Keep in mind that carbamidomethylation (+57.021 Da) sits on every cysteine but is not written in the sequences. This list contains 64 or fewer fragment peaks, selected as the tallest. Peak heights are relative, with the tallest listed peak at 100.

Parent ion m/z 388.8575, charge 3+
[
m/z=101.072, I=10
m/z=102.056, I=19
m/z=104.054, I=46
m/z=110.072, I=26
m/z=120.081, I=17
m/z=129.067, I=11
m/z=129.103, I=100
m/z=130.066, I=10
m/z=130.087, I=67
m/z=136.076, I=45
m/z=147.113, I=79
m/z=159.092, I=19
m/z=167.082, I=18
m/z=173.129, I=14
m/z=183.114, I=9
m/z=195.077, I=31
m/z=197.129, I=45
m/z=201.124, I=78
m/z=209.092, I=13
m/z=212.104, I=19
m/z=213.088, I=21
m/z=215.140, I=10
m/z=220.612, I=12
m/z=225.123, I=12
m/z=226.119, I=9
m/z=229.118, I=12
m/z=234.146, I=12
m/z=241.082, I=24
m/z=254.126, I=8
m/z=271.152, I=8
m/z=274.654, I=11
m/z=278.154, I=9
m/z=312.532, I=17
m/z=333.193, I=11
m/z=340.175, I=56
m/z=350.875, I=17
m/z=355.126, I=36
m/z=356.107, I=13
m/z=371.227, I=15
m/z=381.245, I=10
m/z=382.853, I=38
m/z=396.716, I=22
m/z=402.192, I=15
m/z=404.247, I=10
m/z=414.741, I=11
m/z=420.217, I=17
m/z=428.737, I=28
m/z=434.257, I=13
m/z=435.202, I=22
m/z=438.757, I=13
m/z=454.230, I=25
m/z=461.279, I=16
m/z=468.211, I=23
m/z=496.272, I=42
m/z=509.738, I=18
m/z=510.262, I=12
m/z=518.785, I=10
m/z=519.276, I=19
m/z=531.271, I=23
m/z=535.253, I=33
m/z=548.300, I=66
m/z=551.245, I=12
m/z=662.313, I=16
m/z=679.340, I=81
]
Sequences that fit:
* QEDIMNRMK 99%
PTMs: none
Calculated mass: 1163.5427 Da
Precursor error: +6.8 ppm
Share of listed intensity explained: 58%
Backbone bonds with an ion: 7 of 8
Species: Homo sapiens
Ion assignments:
101.072: a1
102.056: imm(E)
104.054: imm(M)
129.103: y1-18
130.087: y1-17
147.113: y1
201.124: int. DI-28
229.118: int. DI
241.082: b2-17
271.152: int. NR
274.654: y4^2+
278.154: y2
340.175: y5^2+
355.126: b3-18
356.107: b3-17
382.853: precursor-18^3+
396.716: y6^2+
402.192: int. MNR
434.257: y3
435.202: b7-18^2+
454.230: y7^2+
468.211: b4-18
531.271: y4-17
548.300: y4
662.313: y5-17
679.340: y5

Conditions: The sample was prepared from Homo sapiens. The sample: method: Q Exactive, LC-MS/MS. The proteins were cleaved with trypsin. Peptides were fragmented with HCD.